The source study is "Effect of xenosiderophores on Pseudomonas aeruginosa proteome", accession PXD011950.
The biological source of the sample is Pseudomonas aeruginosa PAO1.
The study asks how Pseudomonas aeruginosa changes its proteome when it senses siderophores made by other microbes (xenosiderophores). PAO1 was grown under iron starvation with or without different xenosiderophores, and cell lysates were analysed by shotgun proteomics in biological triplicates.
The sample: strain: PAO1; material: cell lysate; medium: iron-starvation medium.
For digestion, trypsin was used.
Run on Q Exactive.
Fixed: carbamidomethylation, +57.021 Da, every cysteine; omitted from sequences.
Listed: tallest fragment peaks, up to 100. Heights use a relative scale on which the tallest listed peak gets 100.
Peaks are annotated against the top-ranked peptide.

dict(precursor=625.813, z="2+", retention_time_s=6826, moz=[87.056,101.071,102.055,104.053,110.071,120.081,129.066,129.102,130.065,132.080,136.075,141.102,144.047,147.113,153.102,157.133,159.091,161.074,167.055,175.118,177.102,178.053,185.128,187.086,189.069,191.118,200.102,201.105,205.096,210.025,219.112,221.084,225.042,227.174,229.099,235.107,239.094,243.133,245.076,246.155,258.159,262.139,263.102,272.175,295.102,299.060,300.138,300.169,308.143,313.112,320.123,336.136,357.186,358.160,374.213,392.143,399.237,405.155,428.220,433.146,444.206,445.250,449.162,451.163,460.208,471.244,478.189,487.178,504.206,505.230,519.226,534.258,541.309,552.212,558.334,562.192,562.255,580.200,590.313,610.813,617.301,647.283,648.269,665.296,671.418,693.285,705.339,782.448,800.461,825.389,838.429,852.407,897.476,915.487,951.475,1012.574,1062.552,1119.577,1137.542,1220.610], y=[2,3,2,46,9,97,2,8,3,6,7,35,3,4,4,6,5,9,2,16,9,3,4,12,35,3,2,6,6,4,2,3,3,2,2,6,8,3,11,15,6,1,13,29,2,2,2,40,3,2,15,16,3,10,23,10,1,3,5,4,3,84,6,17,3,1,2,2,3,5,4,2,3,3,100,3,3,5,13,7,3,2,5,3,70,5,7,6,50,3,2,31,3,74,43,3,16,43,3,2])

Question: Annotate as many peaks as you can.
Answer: 175.118 (y1); 246.155 (y2); 374.213 (y3); 445.250 (y4); 558.334 (y5); 671.418 (y6); 800.461 (y7); 915.487 (y8); 1062.552 (y9); 1119.577 (y10); 189.069 (b2); 336.136 (b3); 451.163 (b4); 580.200 (b5); 693.285 (b6); 357.186 (y3-NH3); 428.220 (y4-NH3); 541.309 (y5-NH3); 782.448 (y7-H2O); 897.476 (y8-H2O); 562.192 (b5-H2O); 161.074 (a2); 308.143 (a3); 552.212 (a5); 665.296 (a6); 617.301 (prec-NH3++); 157.133 (int LA-CO); 177.102 (int GF-CO); 185.128 (int LA); 200.102 (int AQ); 205.096 (int GF); 227.174 (int LL); 235.107 (int FD-CO); 243.133 (int EL); 245.076 (int DE); 263.102 (int FD); 320.123 (int GFD); 358.160 (int DEL); 392.143 (int FDE); 449.162 (int GFDE); 471.244 (int DELL); 505.230 (int FDEL); 101.071 (imm Q); 102.055 (imm E); 104.053 (imm M); 120.081 (imm F)

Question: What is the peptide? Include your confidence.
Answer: MGFDELLAQAR
Certainty: confident, 99%

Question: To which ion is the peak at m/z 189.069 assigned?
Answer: What appears at m/z 189.069 is b2, namely the first 2 residues (MG), charge 1+.

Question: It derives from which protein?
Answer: Pyoverdine synthetase D (pvdD, Q9I182), residues 343 to 353; it is shared, with other genes numbering 1.